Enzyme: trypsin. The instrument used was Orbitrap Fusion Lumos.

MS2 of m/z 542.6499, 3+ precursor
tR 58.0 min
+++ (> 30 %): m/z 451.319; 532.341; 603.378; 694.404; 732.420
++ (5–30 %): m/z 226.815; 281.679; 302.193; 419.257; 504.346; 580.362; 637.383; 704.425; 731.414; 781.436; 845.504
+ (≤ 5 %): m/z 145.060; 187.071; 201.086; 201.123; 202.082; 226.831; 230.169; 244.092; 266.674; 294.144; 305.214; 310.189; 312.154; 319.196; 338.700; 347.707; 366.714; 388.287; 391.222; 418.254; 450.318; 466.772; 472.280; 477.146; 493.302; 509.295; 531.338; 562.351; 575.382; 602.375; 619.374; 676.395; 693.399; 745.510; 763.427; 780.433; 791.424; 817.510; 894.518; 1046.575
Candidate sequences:
1. [+304.2071]-NIAELSGGEK[+304.2071] (0.99)
PTMs: a TMTpro tag on the N-terminus and a TMTpro tag on K10
Chemical formula: C58[13C]14H122N14[15N]4O23
Theoretical neutral mass: 1624.9281 Da
Matched intensity: 86%
Bonds covered: 9 of 9
Observed mass: 1624.928 Da
Order taken from the database: none
Peak identities:
145.060  SG internal
187.071  GE internal
201.086  AE internal
201.123  LS internal
202.082  SGG internal
244.092  GGE internal
281.679  y2-H2O^2+
305.214  whole tag
310.189  y3-H2O^2+
319.196  y3^2+
338.700  y4-H2O^2+
347.707  y4^2+
391.222  y5^2+
419.257  b1
451.319  y1
504.346  a2
532.341  b2
562.351  y2-H2O
575.382  a3
580.362  y2
603.378  b3
619.374  y3-H2O
637.383  y3
676.395  y4-H2O
694.404  y4
704.425  a4
732.420  b4
763.427  y5-H2O
781.436  y5
817.510  a5
845.504  b5
894.518  y6
1046.575  b8